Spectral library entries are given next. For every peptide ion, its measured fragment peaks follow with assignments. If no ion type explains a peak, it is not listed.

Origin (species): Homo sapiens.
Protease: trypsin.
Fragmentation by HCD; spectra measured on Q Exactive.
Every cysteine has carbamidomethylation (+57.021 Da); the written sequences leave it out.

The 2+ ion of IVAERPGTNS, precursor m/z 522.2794
84.045 1 E-H2O immonium
86.097 61 L/I immonium
102.055 2 E immonium
106.050 1 y1
112.087 2 R-NH3 immonium
185.165 68 a2
213.160 27 b2
220.093 2 y2
284.197 2 b3
357.187 2 internal AER
475.214 4 y5
569.340 3 b5
631.318 4 y6
760.357 9 y7
813.383 3 y8-H2O
814.368 5 y8-NH3
824.458 2 b8
831.394 100 y8
930.463 17 y9
Assignment confidence: 0.99

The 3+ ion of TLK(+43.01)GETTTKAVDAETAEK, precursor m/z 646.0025
147.113 9 y1
187.144 100 a2
215.139 29 b2
230.150 2 internal TK
276.155 4 y2
369.214 2 b3-NH3
386.240 10 b3
448.240 7 y4
531.278 2 y10++
572.298 5 b5
574.625 6 y16+++
581.804 3 y11++
612.320 3 y17+++
640.001 2 parent-H2O+++
640.324 5 parent-NH3+++
648.318 11 y6
671.351 4 b13-H2O++
682.842 18 y13++
747.368 8 y14++
763.343 21 y7
766.874 5 y15-H2O++
775.878 97 y15++
830.918 4 b16++
852.916 65 y16-NH3++
861.430 44 y16++
862.416 14 y8
909.457 5 y17-NH3++
933.453 21 y9
1057.550 3 b10-NH3
1061.548 6 y10
Assignment confidence: 0.90

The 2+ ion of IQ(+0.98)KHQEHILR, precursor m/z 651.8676
101.071 10 Q immonium
110.071 13 H immonium
112.087 3 R-NH3 immonium
129.112 3 R immonium
175.119 29 y1
215.139 11 a2
225.122 7 b2-H2O
243.134 4 b2
258.145 5 internal Q(+0.98)K
266.124 4 internal HQ
288.202 12 y2
371.231 3 b3
401.286 8 y3
466.757 56 y7++
490.279 21 b4-H2O
522.291 5 y8-NH3++
530.805 100 y8++
538.346 18 y4
586.315 10 y9-H2O++
595.328 28 y9++
636.346 4 b5
642.857 22 parent-H2O++
643.353 25 parent-NH3++
667.385 24 y5
765.388 9 b6
795.446 55 y6
932.507 80 y7
1015.537 4 b8
1060.604 17 y8
1128.616 10 b9
Assignment confidence: 0.99

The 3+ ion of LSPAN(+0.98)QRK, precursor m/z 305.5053
70.066 66 P immonium
84.045 3 Q-NH3 immonium
84.081 12 K-NH3 immonium
86.097 100 L/I immonium
112.087 2 R-NH3 immonium
129.102 6 y1-H2O
130.086 6 y1-NH3
141.102 16 internal PA-CO
147.113 5 y1
157.097 10 internal SP-CO
167.081 3 internal SP-H2O
169.097 10 internal PA
173.128 31 a2
185.092 7 internal SP
201.123 13 b2
207.627 2 y3-NH3++
216.139 3 y3++
238.801 10 y6+++
256.128 3 internal SPA
273.652 5 y4++
284.124 7 internal PAN(+0.98)
303.211 1 y2
309.172 7 y5++
357.698 49 y6++
371.155 2 internal SPAN(+0.98)
392.207 3 y7-H2O++
401.214 18 y7++
431.272 28 y3
471.227 1 internal AN(+0.98)QR
528.288 1 y4-H2O
529.277 2 y4-NH3
546.300 24 y4
617.336 31 y5
Assignment confidence: 0.99